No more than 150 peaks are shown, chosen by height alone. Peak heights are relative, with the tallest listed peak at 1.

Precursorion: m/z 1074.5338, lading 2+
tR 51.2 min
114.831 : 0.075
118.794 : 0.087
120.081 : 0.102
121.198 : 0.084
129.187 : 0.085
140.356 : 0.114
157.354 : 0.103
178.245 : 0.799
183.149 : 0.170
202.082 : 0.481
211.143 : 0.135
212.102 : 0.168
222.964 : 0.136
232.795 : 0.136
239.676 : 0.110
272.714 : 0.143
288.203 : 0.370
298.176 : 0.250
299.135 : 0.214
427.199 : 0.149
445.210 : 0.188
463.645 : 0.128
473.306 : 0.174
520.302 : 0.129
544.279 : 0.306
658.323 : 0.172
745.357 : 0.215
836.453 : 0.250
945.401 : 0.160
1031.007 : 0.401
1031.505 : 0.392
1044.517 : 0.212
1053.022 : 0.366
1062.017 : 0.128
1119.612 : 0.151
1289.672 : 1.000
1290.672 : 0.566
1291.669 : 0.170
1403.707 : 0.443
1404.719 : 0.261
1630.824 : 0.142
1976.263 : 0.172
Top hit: SNPLSM(ox)VNPQDIESFNVLK, 0.90
Formula: C93H150N24O32S; Precursor mass error: -1.8 ppm; Share of listed intensity explained: 56%; Backbone bonds with an ion: 7 of 18; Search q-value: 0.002; Precursor neutral mass: 2147.053 Da; Order not shown by the fragments: L4-V7, P9-I12, E13-F15, N16-K19
Peak assignments:
  1289.672 y11+
  1290.672 y11+ M+1
  202.082 b2+
  1403.707 y12+
  1031.007 y18++
  1031.505 y18++ M+1
  544.279 internal-PLSM(ox)V
  1404.719 y12+ M+1
  298.176 internal-PLS
  836.453 y7+
  745.357 b7+
  299.135 b3+
  445.210 internal-PLSM(ox)
  473.306 y4+
  658.323 internal-PLSM(ox)VN
  1291.669 y11+ M+2
  120.081 imm(F)

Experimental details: Organism of origin: Prevotella intermedia ATCC 25611 = DSM 20706. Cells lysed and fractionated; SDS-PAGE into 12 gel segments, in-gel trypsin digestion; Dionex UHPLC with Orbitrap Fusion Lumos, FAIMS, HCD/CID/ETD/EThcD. Sample details: strain: ATCC 25611. Enzyme: trypsin. The experiment used Orbitrap Fusion Lumos as its mass spectrometer.